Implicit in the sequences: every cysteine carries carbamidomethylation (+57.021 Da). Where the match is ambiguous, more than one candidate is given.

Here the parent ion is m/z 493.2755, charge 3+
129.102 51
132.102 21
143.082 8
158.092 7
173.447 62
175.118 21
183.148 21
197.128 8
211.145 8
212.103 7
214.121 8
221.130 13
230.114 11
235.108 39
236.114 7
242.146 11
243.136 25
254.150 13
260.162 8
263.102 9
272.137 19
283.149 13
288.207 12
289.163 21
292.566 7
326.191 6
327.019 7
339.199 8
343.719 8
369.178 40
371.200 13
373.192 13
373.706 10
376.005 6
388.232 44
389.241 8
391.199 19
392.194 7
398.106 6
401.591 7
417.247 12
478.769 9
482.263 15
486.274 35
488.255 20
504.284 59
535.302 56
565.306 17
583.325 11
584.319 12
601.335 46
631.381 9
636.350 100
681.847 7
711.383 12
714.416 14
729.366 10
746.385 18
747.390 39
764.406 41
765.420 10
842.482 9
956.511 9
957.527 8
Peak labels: 175.12 y1 +R; 289.16 y2 +N; 388.23 y3 +V; 535.30 y4 +F; 636.35 y5 +T; 764.41 y6 +Q; 263.10 b2 +DF; 391.20 b3 +K; 504.28 b4 +I; 601.34 b5 +P; 714.42 b6 +I; 842.48 b7 +Q; 158.09 y1-NH3; 272.14 y2-NH3; 371.20 y3-NH3; 746.39 y6-H2O; 747.39 y6-NH3; 373.71 y6-H2O 2+; 957.53 y8-NH3; 478.77 y8-H2O 2+; 373.19 b3-H2O; 486.27 b4-H2O; 583.33 b5-H2O; 584.32 b5-NH3; 235.11 a2; 183.15 int(IP-CO); 211.15 int(IP); 212.10 int(QT-H2O); 214.12 int(VN); 230.11 int(QT); 236.11 a2 13C
Rank 1: DFKIPIQTFVNR
Probability correct: 99%
Modifications: none
Elemental formula: C69H108N18O18
Calculated mass: 1476.8089 Da
Precursor mass error: -2.9 ppm
Bonds covered: 10 of 11
Order not fixed by the main ion series: D1-F2

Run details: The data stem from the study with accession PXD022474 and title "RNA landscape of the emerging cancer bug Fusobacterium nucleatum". The sample was prepared from Fusobacterium nucleatum subsp. nucleatum ATCC 23726. Experimental condition: strain: ATCC 23726. Cleavage enzyme: trypsin. Mass spectrometer Orbitrap Fusion, fragmentation HCD.